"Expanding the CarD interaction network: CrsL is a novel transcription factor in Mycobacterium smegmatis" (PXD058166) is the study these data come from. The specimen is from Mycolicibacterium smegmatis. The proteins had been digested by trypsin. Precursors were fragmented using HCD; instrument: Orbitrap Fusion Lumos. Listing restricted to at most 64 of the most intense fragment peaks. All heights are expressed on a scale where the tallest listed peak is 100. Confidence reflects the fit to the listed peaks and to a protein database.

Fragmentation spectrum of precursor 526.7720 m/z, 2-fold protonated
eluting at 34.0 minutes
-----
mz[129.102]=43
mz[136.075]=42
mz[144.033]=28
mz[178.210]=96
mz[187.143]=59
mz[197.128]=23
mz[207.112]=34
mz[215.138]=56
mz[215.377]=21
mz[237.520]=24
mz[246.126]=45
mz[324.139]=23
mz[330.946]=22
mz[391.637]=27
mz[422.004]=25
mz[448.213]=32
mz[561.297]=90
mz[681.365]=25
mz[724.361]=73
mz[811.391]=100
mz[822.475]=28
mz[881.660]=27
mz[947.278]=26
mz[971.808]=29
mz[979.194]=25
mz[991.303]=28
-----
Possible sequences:
  GALSYLDASR (good, 90%)
Modifications: none
Calculated mass: 1051.5298 Da
Precursor mass error: -0.4 ppm
Intensity explained: 32%
Bonds covered: 4 of 9
Protein match: Soj family protein (MSMEG_6939, A0R7J4)
Observed mass: 1051.529 Da
Assignments: 811.391 is y7+; 561.297 is y5+; 724.361 is y6+; 136.075 is immonium Y; 448.213 is y4+